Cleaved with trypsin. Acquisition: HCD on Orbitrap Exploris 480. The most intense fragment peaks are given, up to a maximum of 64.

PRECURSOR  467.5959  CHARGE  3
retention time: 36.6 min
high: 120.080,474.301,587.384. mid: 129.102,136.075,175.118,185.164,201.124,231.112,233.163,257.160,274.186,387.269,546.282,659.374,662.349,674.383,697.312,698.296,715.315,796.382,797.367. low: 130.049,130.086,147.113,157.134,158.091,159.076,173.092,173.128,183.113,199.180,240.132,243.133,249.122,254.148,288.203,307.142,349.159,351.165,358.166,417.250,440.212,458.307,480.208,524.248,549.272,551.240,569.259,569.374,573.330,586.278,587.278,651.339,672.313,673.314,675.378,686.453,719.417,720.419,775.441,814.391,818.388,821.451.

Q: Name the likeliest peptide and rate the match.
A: QKEAEEVLSIVR
Confidence: very strong

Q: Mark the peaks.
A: b2-H2O(2+) at 120.080, y1-NH3 at 158.091, internal-LS-CO at 173.128, y1 at 175.118, internal-LS-H2O at 183.113, internal-LS at 201.124, b2-NH3 at 240.132, b2 at 257.160, y2 at 274.186, b6-H2O(2+) at 349.159, b6(2+) at 358.166, y3 at 387.269, b4-NH3 at 440.212, y4 at 474.301, b5-NH3 at 569.259, y5-H2O at 569.374, b5 at 586.278, y5 at 587.384, y6 at 686.453, b6-H2O at 697.312, b6-NH3 at 698.296, b6 at 715.315, b7-H2O at 796.382, b7-NH3 at 797.367, b7 at 814.391